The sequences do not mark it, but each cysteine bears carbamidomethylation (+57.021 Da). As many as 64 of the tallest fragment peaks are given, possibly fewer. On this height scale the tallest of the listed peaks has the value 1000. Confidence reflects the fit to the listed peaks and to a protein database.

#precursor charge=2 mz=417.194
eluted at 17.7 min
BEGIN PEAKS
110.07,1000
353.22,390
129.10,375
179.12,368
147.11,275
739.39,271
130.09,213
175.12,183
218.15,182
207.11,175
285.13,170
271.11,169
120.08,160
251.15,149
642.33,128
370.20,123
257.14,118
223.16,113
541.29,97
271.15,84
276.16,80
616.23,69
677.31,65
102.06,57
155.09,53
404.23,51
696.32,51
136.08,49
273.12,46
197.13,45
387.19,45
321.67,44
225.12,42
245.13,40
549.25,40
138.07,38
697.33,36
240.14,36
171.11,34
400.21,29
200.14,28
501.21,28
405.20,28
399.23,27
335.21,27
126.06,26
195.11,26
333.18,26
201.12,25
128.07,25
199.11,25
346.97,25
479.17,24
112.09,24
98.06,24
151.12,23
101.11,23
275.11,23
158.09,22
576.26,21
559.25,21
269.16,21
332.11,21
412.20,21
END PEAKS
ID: HFTDDAK
How sure: 0.95
Chemical formula: C36H52N10O13
Calculated monoisotopic mass: 832.3715 Da
Intensity explained: 45%
Backbone bonds with an ion: 5 of 6
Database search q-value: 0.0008
Source protein: Egg-specific protein (693022, Q17219)
Protein positions: 163-169
Species: Bombyx mori
Peptide ends: one end was not made by the enzyme
Peak identities:
BEGIN PEAKS
110.07,1000 [Imm-H]
353.22,390 [unassigned]
129.10,375 [y1-H2O]
179.12,368 [unassigned]
147.11,275 [y1]
739.39,271 [unassigned]
130.09,213 [y1-NH3]
175.12,183 [unassigned]
218.15,182 [y2]
207.11,175 [unassigned]
285.13,170 [b2]
271.11,169 [unassigned]
120.08,160 [Imm-F]
251.15,149 [unassigned]
642.33,128 [unassigned]
370.20,123 [unassigned]
257.14,118 [a2]
223.16,113 [unassigned]
541.29,97 [unassigned]
271.15,84 [unassigned]
276.16,80 [unassigned]
616.23,69 [b5]
677.31,65 [unassigned]
102.06,57 [unassigned]
155.09,53 [unassigned]
404.23,51 [unassigned]
696.32,51 [y6]
136.08,49 [unassigned]
273.12,46 [unassigned]
197.13,45 [unassigned]
387.19,45 [unassigned]
321.67,44 [unassigned]
225.12,42 [unassigned]
245.13,40 [unassigned]
549.25,40 [y5]
138.07,38 [unassigned]
697.33,36 [unassigned]
240.14,36 [unassigned]
171.11,34 [unassigned]
400.21,29 [unassigned]
200.14,28 [y2-H2O]
501.21,28 [b4]
405.20,28 [unassigned]
399.23,27 [unassigned]
335.21,27 [unassigned]
126.06,26 [unassigned]
195.11,26 [unassigned]
333.18,26 [y3]
201.12,25 [y2-NH3]
128.07,25 [unassigned]
199.11,25 [unassigned]
346.97,25 [unassigned]
479.17,24 [unassigned]
112.09,24 [unassigned]
98.06,24 [unassigned]
151.12,23 [unassigned]
101.11,23 [Imm-K]
275.11,23 [unassigned]
158.09,22 [unassigned]
576.26,21 [unassigned]
559.25,21 [unassigned]
269.16,21 [unassigned]
332.11,21 [internal-TDD]
412.20,21 [unassigned]
END PEAKS

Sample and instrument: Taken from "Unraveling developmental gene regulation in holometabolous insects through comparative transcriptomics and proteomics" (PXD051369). The sample material stems from Bombyx mori. Digested with trypsin. Fragmentation: HCD; instrument: Orbitrap Exploris 480.